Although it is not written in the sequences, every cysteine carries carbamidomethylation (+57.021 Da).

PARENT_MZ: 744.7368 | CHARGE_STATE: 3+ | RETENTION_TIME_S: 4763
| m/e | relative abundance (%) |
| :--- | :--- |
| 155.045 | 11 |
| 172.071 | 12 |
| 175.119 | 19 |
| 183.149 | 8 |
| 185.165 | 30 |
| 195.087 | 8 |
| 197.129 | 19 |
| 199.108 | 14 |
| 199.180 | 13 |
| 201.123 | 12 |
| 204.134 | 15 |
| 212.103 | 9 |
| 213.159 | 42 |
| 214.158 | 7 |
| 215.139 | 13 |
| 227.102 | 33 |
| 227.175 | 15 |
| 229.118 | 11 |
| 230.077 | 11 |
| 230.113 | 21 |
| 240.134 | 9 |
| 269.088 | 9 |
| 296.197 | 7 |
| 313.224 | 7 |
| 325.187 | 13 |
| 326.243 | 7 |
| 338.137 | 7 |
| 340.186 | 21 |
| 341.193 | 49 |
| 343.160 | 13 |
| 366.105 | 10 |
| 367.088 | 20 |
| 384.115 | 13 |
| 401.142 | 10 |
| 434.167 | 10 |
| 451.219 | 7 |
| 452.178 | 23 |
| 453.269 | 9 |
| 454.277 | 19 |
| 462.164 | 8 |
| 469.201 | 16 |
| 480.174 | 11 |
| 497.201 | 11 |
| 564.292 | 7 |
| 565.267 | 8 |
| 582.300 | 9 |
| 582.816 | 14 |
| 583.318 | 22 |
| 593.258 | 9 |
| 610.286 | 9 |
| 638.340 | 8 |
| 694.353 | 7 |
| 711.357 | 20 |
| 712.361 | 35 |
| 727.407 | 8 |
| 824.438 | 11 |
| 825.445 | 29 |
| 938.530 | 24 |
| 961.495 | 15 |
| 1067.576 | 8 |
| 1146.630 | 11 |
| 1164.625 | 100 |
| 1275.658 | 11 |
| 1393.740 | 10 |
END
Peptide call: GNNDLLVLTQPEIIQ(deam)EIHGK
ID confidence: high
Next best: none found
Modifications: deamidation on Q15
Chemical formula: C98H162N26O33
Explained intensity: 73%
Bond coverage: 12 of 19
Measured neutral mass: 2231.189 Da
Residues whose order the peaks leave open: G1-N2, N3-D4, L5-L8, T9-Q10, G19-K20
Identified fragments:
y2	204.134
y3	341.193
y4	454.277
y5	583.318
y6	712.361
y7	825.445
y8	938.530
y9	1067.576
y10	1164.625
y10++	582.816
y12	1393.740
b2	172.071
b4	401.142
y6-H2O	694.353
y11-NH3	1275.658
b2-NH3	155.045
b3-NH3	269.088
b4-NH3	384.115
b5-NH3	497.201
b6-NH3	610.286
int. LV-CO	185.165
int. HG	195.087
int. LT-H2O	197.129
int. PE-CO	199.108
int. LL-CO	199.180
int. DL-CO	201.123
int. TQ-H2O	212.103
int. LV	213.159
int. LT	215.139
int. PE	227.102
int. LL	227.175
int. DL	229.118
int. ND	230.077
int. TQ	230.113
int. LLV	326.243
int. PEI	340.186
int. NDL	343.160
int. PEII	453.269
int. PEIIQ(deam)E	711.357

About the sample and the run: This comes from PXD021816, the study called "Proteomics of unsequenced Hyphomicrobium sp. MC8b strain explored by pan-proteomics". The specimen is from Hyphomicrobium sp. MC8b. Recorded for this sample: strain: MC8b; material: cells; medium: mineral minimal medium; time: exponential phase; genome: PRJEB40967. Cleaved with trypsin. Source instrument: Q Exactive HF.